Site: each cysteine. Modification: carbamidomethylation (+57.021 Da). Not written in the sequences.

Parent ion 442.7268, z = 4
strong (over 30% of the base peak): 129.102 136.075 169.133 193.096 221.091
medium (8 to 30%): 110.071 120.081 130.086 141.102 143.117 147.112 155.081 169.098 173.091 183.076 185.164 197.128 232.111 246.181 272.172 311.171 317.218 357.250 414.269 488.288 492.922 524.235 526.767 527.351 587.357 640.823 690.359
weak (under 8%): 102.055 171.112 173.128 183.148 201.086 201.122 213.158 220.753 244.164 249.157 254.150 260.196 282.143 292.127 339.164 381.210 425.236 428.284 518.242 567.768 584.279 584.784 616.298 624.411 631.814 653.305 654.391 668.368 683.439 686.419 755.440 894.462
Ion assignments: imm. H (110.07), y1-H2O (129.10), y1-NH3 (130.09), imm. Y (136.08), internal AP-CO (141.10), internal AV-CO (143.12), y1 (147.11), internal AP (169.10), internal PV-CO (169.13), internal AV (171.11), internal VL-CO (185.16), a2 (193.10), internal PV (197.13), internal VL (213.16), b2 (221.09), y2 (246.18), b3 (292.13), y3 (317.22), internal PVLD (425.24), y13^3+ (492.92), y9^2+ (526.77), y10^2+ (584.28), y10^2+ isotope (584.78), y11-H2O^2+ (631.81), y11^2+ (640.82), y6 (654.39), y12^2+ (690.36), y7 (755.44)
Candidate: GYAPVLDCHTSHIAVK [confident]
Modified residues: only the fixed ones; Elemental formula: C78H122N22O23S; Theoretical neutral mass: 1766.8774 Da; Precursor mass error: +0.4 ppm; Backbone bonds with an ion: 11 of 15; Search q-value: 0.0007; Observed mass: 1766.878 Da

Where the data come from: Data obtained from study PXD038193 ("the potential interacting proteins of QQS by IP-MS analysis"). Source species: Arabidopsis thaliana. Anthers at flower stages 12-15 were collected; proteins were immunoprecipitated via the FLAG or GFP tag and analysed by LC-MS/MS on an LTQ instrument. Sample conditions: material: anthers; time: flower stage 12-15; genotype: QQS overexpression (35S:QQS-Flag); extract: anti-FLAG immunoprecipitation. Cleavage enzyme: trypsin. Measured on LTQ (HCD).